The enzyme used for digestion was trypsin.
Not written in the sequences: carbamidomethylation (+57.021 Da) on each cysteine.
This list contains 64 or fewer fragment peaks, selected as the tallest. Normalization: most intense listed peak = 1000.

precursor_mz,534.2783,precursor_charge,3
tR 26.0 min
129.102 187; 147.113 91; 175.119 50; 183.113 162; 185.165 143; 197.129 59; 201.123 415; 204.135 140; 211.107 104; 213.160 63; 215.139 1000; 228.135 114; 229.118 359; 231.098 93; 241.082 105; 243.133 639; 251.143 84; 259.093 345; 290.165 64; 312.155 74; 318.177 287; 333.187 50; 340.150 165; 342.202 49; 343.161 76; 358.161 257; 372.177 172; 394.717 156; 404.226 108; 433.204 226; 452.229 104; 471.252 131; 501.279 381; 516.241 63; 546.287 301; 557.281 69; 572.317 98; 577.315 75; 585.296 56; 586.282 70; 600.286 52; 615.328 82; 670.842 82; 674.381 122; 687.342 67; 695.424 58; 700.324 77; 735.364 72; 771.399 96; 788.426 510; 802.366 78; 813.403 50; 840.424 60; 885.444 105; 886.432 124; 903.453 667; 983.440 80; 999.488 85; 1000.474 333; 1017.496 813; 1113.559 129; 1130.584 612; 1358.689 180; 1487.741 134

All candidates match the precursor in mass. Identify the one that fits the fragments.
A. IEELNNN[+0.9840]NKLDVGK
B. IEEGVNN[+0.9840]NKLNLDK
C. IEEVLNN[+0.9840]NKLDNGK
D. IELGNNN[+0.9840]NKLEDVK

It is C, IEEVLNN[+0.9840]NKLDNGK.

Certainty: 99%
Labelled peaks: 147.113 [y1 +K], 204.135 [y2 +G], 318.177 [y3 +N], 433.204 [y4 +D], 546.287 [y5 +L], 674.381 [y6 +K], 788.426 [y7 +N], 394.717 [y7 2+], 903.453 [y8 +N[+0.9840]], 452.229 [y8 2+], 1017.496 [y9 +N], 1130.584 [y10 +L], 615.328 [y11 2+ +V], 1358.689 [y12 +E], 1487.741 [y13 +E], 243.133 [b2 +IE], 372.177 [b3 +E], 813.403 [b7], 129.102 [y1-H2O], 771.399 [y7-NH3], 885.444 [y8-H2O], 886.432 [y8-NH3], 999.488 [y9-H2O], 1000.474 [y9-NH3], 1113.559 [y10-NH3], 557.281 [y10-NH3 2+], 670.842 [y12-H2O 2+], 735.364 [y13-H2O 2+], 215.139 [a2], 185.165 [VL-CO internal], 201.123 [EV-CO internal], 211.107 [EV-H2O internal], 213.160 [VL internal], 228.135 [LN internal], 229.118 [EV internal], 231.098 [EE-CO internal], 241.082 [EE-H2O internal], 259.093 [EE internal], 340.150 [EEV-H2O internal], 342.202 [EVL internal], 343.161 [LNN[+0.9840] internal], 358.161 [EEV internal]